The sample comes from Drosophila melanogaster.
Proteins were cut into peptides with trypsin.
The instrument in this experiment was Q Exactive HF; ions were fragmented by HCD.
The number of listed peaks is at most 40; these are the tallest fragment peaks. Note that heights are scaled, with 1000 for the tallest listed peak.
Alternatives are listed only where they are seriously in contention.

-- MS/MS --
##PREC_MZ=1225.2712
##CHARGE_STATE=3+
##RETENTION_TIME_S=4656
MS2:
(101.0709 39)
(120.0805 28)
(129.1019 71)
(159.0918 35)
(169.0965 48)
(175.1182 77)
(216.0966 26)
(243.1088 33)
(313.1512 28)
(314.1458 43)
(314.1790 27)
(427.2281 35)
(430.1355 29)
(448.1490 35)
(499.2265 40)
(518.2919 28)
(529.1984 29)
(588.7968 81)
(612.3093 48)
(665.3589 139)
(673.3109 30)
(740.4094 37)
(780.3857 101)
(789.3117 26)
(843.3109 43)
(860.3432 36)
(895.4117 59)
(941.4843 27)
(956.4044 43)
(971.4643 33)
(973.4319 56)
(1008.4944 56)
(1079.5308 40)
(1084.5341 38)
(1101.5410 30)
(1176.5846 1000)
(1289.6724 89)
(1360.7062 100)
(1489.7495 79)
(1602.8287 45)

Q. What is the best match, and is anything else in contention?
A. MDNSVNQALKPSQWLSGSQLEAIPALDDFTIER - 90%

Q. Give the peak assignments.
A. 101.0709 Q immonium, 120.0805 F immonium, 159.0918 W immonium, 169.0965 internal PA, 175.1182 y1, 216.0966 internal SQ, 243.1088 internal NQ, 313.1512 internal PSQ, 314.1458 internal NQA, 427.2281 internal NQAL, 430.1355 b4-H2O, 448.1490 b4, 499.2265 internal PSQW, 518.2919 y4, 588.7968 y10²⁺, 612.3093 internal PSQWL, 665.3589 y5, 780.3857 y6, 789.3117 b7, 895.4117 y7, 956.4044 b9-NH3, 973.4319 b9, 1008.4944 y8, 1079.5308 y9, 1101.5410 b10, 1176.5846 y10, 1289.6724 y11, 1360.7062 y12, 1489.7495 y13, 1602.8287 y14